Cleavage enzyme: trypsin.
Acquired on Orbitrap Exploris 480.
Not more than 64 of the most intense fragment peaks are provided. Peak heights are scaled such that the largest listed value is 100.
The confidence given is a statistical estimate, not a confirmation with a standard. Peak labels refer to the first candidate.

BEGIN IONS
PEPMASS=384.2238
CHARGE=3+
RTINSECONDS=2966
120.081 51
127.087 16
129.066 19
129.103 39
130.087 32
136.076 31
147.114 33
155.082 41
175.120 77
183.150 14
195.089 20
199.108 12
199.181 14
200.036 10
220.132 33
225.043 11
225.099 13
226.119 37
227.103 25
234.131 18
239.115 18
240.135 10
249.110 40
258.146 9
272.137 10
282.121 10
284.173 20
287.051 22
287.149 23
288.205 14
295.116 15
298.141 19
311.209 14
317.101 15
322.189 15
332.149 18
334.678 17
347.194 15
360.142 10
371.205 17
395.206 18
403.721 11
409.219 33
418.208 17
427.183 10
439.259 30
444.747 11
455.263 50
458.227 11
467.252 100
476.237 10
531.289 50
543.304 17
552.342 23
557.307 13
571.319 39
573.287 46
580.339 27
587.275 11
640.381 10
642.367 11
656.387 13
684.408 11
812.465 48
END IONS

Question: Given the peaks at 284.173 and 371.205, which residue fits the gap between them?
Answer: The residue mass of serine (S) is 87.032, which matches the gap of 87.032.

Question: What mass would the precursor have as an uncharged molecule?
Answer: Using (m/z − 1.00728) × 3, the mass is 1149.650 Da.

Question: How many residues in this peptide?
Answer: A total of 12 residues.

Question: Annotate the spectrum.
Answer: 129.066 (b2); 129.103 (y1-H2O); 130.087 (y1-NH3); 147.114 (y1); 226.119 (int. PGA); 234.131 (y4-NH3 2+); 284.173 (y2); 371.205 (y3); 455.263 (y9 2+); 571.319 (y5); 580.339 (b7); 684.408 (y6); 812.465 (y8)

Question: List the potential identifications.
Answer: GALPGAISLSHK (99%)